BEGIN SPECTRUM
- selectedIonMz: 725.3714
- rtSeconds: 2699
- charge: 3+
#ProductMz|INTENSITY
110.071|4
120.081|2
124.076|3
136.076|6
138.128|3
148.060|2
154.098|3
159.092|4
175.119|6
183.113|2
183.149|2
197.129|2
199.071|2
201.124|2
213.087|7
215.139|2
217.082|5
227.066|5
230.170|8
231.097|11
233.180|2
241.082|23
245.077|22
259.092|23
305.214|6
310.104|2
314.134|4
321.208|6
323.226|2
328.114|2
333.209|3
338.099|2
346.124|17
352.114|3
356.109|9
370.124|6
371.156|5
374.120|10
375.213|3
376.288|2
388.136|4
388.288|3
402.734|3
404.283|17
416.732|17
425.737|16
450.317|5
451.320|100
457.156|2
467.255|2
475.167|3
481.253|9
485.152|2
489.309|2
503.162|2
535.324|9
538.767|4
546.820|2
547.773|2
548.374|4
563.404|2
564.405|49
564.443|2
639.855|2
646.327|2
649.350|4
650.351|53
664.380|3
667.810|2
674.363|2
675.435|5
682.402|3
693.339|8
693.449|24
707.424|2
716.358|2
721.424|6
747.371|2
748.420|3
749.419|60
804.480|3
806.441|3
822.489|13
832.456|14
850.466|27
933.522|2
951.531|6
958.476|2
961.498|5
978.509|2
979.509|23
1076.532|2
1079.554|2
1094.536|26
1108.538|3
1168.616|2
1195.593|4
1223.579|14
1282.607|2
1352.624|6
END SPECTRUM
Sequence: (+304.21)-VMDVTEDEEEEIK(+304.21) (secure, 99%)
Modifications: a TMTpro tag on the N-terminus and a TMTpro tag on K13
Elemental formula: C80[13C]14H154N16[15N]4O35S
Calculated monoisotopic mass: 2173.0957 Da
Error: -1.5 ppm
Intensity explained: 75%
Bond coverage: 12 of 12
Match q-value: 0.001
Observed mass: 2173.092 Da
Fragment ions: int VT-H2O = 183.113, int VT = 201.124, int TE-H2O = 213.087, int ED-CO = 217.082, int ED-H2O = 227.066, int TE = 231.097, int EE-H2O = 241.082, int ED = 245.077, int EE = 259.092, tag ion = 305.214, int TED-H2O = 328.114, int TED = 346.124, int EDE-H2O = 356.109, int EEE-H2O = 370.124, int EDE = 374.120, a1 = 376.288, int EEE = 388.136, b1 = 404.283, y1 = 451.320, int TEDE = 475.167, int EDEE = 503.162, b2 = 535.324, y2 = 564.405, b3 = 650.351, y3-H2O = 675.435, y3 = 693.449, a4 = 721.424, b4 = 749.419, y4-H2O = 804.480, y4 = 822.489, b5-H2O = 832.456, b5 = 850.466, y5-H2O = 933.522, y5 = 951.531, b6-H2O = 961.498, b6 = 979.509, b7-H2O = 1076.532, b7 = 1094.536, y7 = 1195.593, b8 = 1223.579, b9 = 1352.624

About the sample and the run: The origin of the sample is Mus musculus. Conditions of this sample: extract: streptavidin-enriched biotinylated proteins; fraction: fraction 2. enzyme=trypsin. Ions fragmented via HCD.